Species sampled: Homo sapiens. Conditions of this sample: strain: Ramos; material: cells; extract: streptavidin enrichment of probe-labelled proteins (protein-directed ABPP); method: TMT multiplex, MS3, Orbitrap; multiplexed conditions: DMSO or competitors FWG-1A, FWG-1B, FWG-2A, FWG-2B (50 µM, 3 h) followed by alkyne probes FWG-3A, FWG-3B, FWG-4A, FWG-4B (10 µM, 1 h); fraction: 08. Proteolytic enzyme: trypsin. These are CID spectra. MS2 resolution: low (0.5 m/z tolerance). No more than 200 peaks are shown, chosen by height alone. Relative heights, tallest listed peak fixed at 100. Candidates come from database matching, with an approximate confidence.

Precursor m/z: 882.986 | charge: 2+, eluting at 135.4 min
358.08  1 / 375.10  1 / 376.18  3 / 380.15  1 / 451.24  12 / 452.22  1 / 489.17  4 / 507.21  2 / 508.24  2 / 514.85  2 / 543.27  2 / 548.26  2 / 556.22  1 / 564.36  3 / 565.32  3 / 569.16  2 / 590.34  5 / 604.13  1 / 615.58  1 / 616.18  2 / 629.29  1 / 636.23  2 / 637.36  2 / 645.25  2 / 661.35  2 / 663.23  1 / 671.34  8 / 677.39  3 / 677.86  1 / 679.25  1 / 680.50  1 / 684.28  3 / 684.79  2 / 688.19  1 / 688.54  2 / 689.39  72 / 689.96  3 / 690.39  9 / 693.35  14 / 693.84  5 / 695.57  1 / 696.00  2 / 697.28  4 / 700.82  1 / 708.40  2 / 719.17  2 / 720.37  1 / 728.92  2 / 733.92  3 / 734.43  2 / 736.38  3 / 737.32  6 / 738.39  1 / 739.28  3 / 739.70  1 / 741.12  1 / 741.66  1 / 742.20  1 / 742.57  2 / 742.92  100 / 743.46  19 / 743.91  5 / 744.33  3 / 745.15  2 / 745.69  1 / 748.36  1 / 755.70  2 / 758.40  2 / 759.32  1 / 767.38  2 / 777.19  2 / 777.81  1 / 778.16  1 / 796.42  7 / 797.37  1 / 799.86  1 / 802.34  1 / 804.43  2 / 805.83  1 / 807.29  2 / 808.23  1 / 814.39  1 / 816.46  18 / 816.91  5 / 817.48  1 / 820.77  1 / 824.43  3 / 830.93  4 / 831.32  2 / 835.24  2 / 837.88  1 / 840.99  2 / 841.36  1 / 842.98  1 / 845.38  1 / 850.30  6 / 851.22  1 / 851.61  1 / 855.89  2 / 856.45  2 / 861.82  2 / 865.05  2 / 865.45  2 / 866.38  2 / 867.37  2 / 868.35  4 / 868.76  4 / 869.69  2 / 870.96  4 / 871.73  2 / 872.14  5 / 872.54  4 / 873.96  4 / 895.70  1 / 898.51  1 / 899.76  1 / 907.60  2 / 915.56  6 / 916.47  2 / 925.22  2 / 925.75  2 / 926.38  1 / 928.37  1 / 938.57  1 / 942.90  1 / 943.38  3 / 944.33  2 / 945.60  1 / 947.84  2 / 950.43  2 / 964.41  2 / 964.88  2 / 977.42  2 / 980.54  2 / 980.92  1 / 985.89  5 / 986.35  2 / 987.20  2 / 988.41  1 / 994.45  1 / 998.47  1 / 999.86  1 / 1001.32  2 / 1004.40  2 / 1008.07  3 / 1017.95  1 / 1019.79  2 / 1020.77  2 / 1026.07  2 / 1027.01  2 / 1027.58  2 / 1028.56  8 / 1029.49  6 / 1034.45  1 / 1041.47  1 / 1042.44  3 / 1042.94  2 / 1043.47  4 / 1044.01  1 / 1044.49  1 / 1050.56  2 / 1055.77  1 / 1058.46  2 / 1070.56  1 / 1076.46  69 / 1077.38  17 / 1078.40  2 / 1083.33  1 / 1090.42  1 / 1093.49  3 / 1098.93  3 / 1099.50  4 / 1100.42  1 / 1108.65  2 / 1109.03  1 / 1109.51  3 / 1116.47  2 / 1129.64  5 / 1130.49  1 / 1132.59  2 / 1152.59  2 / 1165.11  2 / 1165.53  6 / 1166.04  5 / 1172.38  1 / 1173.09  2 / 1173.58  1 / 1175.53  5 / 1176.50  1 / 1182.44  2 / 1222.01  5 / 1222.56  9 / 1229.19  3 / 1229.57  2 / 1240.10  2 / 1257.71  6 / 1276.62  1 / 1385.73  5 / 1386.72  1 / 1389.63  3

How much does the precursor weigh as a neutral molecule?
Applying (m/z − 1.00728) × 2 yields 1763.957 Da.

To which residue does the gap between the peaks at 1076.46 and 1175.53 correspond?
Observed difference: 99.07. Matching residue: valine (V). Residue mass: 99.07.

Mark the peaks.
508.24 = y4, 636.23 = y5 +Q, 737.32 = y6 +T, 850.30 = y7 +L, 1076.46 = y9 +PE, 1175.53 = y10 +V, 1389.63 = y12 +LT, 376.18 = b1 +(+304.21)-A, 590.34 = b3 +LT, 689.39 = b4 +V, 915.56 = b6 +PE, 1028.56 = b7 +L, 1129.64 = b8 +T, 1257.71 = b9 +Q, 1385.73 = b10 +Q, 1058.46 = y9-H2O, 671.34 = b4-H2O, 738.39 = y6 M+1, 851.22 = y7 M+1, 916.47 = b6 M+1, 1029.49 = b7 M+1, 1077.38 = y9 M+1, 1130.49 = b8 M+1, 1176.50 = y10 M+1, 1386.72 = b10 M+1

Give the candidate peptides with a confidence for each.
{"(+304.21)-ALTVPELTQQVFD": "99%"}

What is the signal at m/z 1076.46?
The ion at m/z 1076.46 is y9, corresponding to the last 9 residues (PELTQQVFD), charge 1+.

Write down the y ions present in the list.
y4, y5, y6, y7, y9, y10 and y12.

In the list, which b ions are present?
b1, b3, b4, b6, b7, b8, b9 and b10.